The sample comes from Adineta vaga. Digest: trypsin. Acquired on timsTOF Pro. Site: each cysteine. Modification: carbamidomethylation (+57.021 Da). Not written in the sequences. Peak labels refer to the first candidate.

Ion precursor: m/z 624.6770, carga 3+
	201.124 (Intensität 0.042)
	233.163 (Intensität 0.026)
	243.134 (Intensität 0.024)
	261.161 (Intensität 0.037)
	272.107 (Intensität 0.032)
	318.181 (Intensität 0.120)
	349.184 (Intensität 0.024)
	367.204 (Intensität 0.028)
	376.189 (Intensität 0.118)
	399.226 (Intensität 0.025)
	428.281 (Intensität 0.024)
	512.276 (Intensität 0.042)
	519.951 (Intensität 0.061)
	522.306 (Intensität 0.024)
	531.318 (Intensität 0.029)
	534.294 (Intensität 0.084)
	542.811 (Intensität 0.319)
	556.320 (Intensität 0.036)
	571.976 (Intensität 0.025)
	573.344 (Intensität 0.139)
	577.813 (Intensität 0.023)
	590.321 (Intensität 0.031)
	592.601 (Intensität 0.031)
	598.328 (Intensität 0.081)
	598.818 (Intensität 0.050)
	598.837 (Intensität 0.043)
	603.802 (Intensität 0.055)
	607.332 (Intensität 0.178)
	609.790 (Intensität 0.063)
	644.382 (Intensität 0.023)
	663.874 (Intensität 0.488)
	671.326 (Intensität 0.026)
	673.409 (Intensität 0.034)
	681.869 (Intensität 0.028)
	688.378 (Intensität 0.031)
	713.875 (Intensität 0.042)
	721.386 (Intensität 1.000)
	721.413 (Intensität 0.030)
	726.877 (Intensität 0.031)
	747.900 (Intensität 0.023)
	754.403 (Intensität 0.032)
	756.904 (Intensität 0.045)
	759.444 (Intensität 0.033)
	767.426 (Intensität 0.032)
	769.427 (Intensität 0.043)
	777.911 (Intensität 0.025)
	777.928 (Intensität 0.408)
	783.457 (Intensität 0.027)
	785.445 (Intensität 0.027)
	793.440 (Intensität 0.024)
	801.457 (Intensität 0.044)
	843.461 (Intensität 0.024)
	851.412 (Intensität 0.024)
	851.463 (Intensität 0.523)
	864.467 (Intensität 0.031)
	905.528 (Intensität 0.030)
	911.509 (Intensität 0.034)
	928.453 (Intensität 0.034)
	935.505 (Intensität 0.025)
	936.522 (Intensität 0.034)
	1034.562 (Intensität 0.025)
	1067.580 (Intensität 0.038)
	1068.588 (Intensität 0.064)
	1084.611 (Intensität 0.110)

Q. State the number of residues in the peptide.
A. 16 amino acid residues.

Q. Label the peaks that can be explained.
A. y12++ 721.39; y14++ 851.46; y11++ 663.87; y13++ 777.93; y9++ 542.81; y10++ 607.33; y4 573.34; b3 318.18; internal FID 376.19; y9 1084.61; y9-NH3++ 534.29; y10-H2O++ 598.33; y10-NH3++ 598.82; y6 801.46; internal PSVID 512.28; y9-NH3 1067.58; internal FI 261.16; y4-NH3 556.32; prec++ 936.52; y5 688.38; y6-H2O 783.46; internal FI-CO 233.16; internal LE 243.13

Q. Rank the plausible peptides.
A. AVFIDLEPSVIDEIRR [confident, 99%]